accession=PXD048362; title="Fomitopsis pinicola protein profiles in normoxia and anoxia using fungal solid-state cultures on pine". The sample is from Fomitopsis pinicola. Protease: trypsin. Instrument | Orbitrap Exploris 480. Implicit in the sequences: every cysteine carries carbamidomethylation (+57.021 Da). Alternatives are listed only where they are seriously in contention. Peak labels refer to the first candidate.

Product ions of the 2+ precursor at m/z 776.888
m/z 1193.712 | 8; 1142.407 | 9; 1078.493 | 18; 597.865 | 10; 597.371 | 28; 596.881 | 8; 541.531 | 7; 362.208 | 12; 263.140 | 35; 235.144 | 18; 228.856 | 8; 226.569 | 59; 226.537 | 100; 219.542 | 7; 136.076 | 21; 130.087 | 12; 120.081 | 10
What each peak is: y9 1078.493, b2 +YV 263.140, b3 +V 362.208, y1-NH3 130.087, a2 235.144, F immonium 120.081, Y immonium 136.076
First choice: YVVLPADFEDAWK
P(correct): 90%
Could also be: none close
Modifications: none
Molecular formula: C75H105N15O21
Calculated monoisotopic mass: 1551.7609 Da
Backbone bonds with an ion: 3 of 12
Neutral mass: 1551.761 Da